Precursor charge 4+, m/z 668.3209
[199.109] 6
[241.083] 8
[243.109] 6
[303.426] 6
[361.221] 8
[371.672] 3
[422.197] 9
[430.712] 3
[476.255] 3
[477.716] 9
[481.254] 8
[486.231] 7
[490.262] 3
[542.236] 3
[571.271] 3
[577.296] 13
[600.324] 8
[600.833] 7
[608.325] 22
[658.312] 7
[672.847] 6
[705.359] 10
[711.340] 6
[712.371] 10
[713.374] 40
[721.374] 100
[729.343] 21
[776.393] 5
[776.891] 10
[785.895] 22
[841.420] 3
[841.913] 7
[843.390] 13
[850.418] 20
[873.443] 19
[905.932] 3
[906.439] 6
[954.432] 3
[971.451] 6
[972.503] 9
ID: TPKDESANQEEP[Oxidation]EARVPAQSESVR, tentative, 40%
Observed mass: 2669.254 Da
Ions assigned: y3 361.221, y4 490.262, y5 577.296, y6 705.359, y7 776.393, y8 873.443, y9 972.503, y11(2+) 600.324, y13(2+) 721.374, y13(3+) 481.254, y14(2+) 785.895, y15(2+) 850.418, b2 199.109, b5 571.271, b6 658.312, b7 729.343, b8 843.390, b8(2+) 422.197, b9 971.451, b9(2+) 486.231, y13-H2O(2+) 712.371, y14-H2O(2+) 776.891, y15-H2O(2+) 841.420, y15-NH3(2+) 841.913, y16-NH3(2+) 905.932, b7-H2O 711.340, b9-NH3 954.432, b9-NH3(2+) 477.716, b10-NH3(2+) 542.236, internal-NQ 243.109, y16-NH3(2+) iso1 906.439

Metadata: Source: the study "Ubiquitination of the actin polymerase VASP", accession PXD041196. The sample material stems from Homo sapiens. Experimental condition: strain: HEK293; material: immunoprecipitated Myc-VASP gel band; genotype: overexpression of Myc-tagged human VASP; treatment: MG-132; dose: 10 µM; time: 1 h; extract: Myc immunoprecipitation. Proteins were digested with trypsin. Recorded with HCD fragmentation (instrument: Q Exactive HF).